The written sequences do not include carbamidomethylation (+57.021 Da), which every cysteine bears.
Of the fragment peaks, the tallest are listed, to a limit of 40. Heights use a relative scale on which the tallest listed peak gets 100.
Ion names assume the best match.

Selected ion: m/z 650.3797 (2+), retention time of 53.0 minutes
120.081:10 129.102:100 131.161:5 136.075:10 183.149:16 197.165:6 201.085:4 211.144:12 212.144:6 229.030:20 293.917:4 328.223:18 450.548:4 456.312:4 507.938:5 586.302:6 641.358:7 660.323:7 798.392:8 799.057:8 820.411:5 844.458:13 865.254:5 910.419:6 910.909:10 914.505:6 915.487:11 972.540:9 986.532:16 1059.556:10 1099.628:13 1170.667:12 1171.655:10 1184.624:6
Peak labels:
| m/z | ion |
|---|---|
| 328.223 | y3 |
| 456.312 | y4 |
| 1171.655 | y11 |
| 660.323 | b6 |
| 844.458 | b8 |
| 972.540 | b9 |
Interpretation: KTSEVDLAKPLV
Assignment confidence: very likely, 90%
Next best: none
Mods: none
Intensity explained: 15%
Bonds covered: 4 of 11
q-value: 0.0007
From protein: Programmed cell death 6-interacting protein (PDCD6IP, Q8WUM4)
Residues: 11-22
Organism: Homo sapiens

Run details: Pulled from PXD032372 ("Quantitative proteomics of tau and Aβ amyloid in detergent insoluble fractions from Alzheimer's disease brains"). The sample derives from Homo sapiens. Recorded for this sample: material: frontal cortex; clinical group: Alzheimer's disease. Protease: Lys-N. MS2 spectra: HCD, acquired on Orbitrap Eclipse.